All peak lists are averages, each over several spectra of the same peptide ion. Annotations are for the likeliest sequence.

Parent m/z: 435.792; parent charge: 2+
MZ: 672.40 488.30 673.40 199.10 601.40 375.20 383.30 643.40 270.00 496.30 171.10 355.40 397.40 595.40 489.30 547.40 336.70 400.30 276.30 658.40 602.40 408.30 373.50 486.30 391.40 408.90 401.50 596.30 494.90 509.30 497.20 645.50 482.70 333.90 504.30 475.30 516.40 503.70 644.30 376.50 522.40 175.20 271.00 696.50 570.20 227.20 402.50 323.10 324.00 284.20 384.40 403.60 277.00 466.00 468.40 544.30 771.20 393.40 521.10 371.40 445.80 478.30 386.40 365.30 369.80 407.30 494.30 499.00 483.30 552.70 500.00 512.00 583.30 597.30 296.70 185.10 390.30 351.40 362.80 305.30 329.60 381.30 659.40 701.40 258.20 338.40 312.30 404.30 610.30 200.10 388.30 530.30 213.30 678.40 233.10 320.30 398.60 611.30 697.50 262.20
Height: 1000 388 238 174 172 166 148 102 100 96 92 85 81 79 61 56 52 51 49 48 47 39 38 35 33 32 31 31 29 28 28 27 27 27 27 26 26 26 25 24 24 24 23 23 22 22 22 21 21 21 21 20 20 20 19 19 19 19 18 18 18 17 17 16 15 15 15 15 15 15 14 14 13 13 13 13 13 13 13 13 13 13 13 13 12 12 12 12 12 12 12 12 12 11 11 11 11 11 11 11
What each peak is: 175.20 [y1 +R]; 375.20 [y3 +VT]; 488.30 [y4 +I]; 601.40 [y5 +I]; 672.40 [y6 +A]; 199.10 [b2 +VV]; 270.00 [b3 +A]; 383.30 [b4 +I]; 496.30 [b5 +I]; 595.40 [b6 +V]; 696.50 [b7 +T]; 171.10 [a2]; 384.40 [b4 isotope]; 489.30 [y4 isotope]; 497.20 [b5 isotope]; 596.30 [b6 isotope]; 602.40 [y5 isotope]; 673.40 [y6 isotope]; 697.50 [b7 isotope]
Putative IDs:
* VVAIIVTR (prob. 0.99)
Elemental formula: C40H75N11O10 | Explained intensity: 61% | Protein match: HTH-type transcriptional regulator TreR (treR, P36673) | Organism: Escherichia coli

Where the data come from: The sample derives from Escherichia coli. The spectra were recorded with CID fragmentation. Fragments were measured at unit resolution, so match them within 0.5 m/z.